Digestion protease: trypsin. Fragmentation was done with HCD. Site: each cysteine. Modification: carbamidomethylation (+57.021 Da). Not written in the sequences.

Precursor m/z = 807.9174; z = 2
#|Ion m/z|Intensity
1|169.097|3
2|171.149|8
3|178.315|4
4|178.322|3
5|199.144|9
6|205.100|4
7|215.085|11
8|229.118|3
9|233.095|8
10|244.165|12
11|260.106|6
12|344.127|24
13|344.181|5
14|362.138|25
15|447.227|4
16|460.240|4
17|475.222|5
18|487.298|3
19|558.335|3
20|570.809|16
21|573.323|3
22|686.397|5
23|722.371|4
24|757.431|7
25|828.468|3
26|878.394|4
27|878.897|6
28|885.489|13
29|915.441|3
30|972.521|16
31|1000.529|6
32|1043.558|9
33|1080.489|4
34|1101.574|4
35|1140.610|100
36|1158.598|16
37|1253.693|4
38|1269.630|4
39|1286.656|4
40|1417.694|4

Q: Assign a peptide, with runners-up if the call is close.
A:
1. MTELPASGAAQAALQR, 99%

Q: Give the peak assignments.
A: y4 (487.298), y5 (558.335), y6 (686.397), y7 (757.431), y8 (828.468), y9 (885.489), y10 (972.521), y11 (1043.558), y12 (1140.610), y12(2+) (570.809), y13 (1253.693), b2 (233.095), b3 (362.138), b4 (475.222), b2-18 (215.085), b3-18 (344.127), a2 (205.100), a4 (447.227), int PA (169.097), int TEL (344.181)